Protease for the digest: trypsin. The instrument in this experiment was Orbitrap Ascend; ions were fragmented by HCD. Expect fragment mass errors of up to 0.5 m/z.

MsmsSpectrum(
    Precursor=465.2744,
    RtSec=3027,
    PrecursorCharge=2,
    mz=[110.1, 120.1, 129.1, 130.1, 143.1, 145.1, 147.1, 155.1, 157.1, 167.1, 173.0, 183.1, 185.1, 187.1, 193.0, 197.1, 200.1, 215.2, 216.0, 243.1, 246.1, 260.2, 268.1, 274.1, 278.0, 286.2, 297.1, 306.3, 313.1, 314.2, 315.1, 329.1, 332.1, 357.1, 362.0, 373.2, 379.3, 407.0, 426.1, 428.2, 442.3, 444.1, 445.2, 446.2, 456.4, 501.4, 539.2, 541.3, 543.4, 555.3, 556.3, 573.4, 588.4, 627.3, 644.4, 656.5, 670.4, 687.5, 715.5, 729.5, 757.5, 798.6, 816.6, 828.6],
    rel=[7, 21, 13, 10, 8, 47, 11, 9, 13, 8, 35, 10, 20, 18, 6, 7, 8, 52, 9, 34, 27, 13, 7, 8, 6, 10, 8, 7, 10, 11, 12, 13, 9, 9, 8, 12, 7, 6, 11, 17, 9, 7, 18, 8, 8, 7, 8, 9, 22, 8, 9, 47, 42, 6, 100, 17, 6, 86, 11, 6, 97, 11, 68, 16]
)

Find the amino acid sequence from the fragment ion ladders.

Precursor (2+) at m/z 465.2744: neutral mass 928.534 Da.

y series, read from the C-terminus, starting from water plus a proton (19.018):
y ion 185.1: +166.1 = an unresolved gap
y ion 332.1: +147.0 = F
y ion 445.2: +113.1 = L/I
y ion 573.4: +128.2 = K/Q
y ion 644.4: +71.0 = A
y ion 757.5: +113.1 = L/I
y ion 828.6: +71.1 = A
Gap from the last y ion to MH+: 100.9 = T

We read the b series from the N-terminus, starting from a proton (1.007):
b2 173.0: +172.0 = a gap consistent with A + T, or D + G
b3 286.2: +113.2 = L/I
b4 357.1: +70.9 = A

Reading, N- to C-terminus: TALA(K/Q)LF<gap 166.1> (unresolved stretches are given as masses). Leu and Ile weigh the same, so both are written L.

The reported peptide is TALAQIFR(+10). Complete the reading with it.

166.1 = R(+10) (calculated 166.109)
The peptide's calculated mass is 928.537 Da.

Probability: 0.99
Peak assignments: 120.1: Imm-F | 145.1: a(2) | 155.1: b(2)-H2O | 167.1: y(1)-H2O | 173.0: b(2) | 185.1: y(1) | 268.1: b(3)-H2O | 286.2: b(3) | 314.2: y(2)-H2O | 315.1: y(2)-NH3 | 332.1: y(2) | 357.1: b(4) | 379.3: y(6)²⁺ | 428.2: y(3)-NH3 | 445.2: y(3) | 456.4: precursor-H2O²⁺ | 556.3: y(4)-NH3 | 573.4: y(4) | 627.3: y(5)-NH3 | 644.4: y(5) | 757.5: y(6) | 828.6: y(7)